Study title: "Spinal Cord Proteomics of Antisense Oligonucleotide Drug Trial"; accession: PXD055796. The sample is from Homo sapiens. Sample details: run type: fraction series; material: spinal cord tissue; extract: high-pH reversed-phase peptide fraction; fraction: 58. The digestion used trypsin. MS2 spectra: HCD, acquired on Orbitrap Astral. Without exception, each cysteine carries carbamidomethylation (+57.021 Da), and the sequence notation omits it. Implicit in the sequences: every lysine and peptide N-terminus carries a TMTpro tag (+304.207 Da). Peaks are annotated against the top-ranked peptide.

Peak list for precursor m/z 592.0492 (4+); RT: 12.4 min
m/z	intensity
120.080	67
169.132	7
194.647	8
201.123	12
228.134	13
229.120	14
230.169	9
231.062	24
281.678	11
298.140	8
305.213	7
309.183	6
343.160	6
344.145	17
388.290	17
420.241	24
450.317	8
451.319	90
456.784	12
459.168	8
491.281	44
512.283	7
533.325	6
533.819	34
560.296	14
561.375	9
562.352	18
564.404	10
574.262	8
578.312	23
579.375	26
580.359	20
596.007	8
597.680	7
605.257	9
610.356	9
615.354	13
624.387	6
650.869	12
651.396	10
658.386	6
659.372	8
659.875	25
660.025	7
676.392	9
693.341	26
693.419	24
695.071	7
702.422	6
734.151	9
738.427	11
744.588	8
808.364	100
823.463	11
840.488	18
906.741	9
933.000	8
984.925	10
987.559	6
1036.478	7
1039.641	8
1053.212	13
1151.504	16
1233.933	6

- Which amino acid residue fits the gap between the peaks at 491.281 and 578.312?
  Delta = 87.031; match: serine (S) (residue mass 87.032).

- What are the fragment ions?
  451.319	y1 +K
579.375	y2 +Q
693.419	y3 +N
840.488	y4 +F
987.559	y5 +F
420.241	b1 +D
491.281	b2 +A
578.312	b3 +S
693.341	b4 +D
808.364	b5 +D
1036.478	b7 +LD
1151.504	b8 +D
562.352	y2-NH3
281.678	y2-NH3++
676.392	y3-NH3
823.463	y4-NH3
560.296	b3-H2O
201.123	DL-CO internal
228.134	LN internal
229.120	DL internal
231.062	DD internal
343.160	DLN internal
344.145	DDL internal
120.080	immonium F
305.213	intact tag

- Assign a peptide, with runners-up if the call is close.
  - DASDDLDDLNFFNQK [0.99]

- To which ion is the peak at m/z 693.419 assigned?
  m/z 693.419: y3, the last 3 residues (NQK), charge 1+.

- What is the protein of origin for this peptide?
  Eukaryotic translation initiation factor 2 subunit 2 (EIF2S2, P20042), residues 65 to 79.

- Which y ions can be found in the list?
  y1, y2, y3, y4 and y5.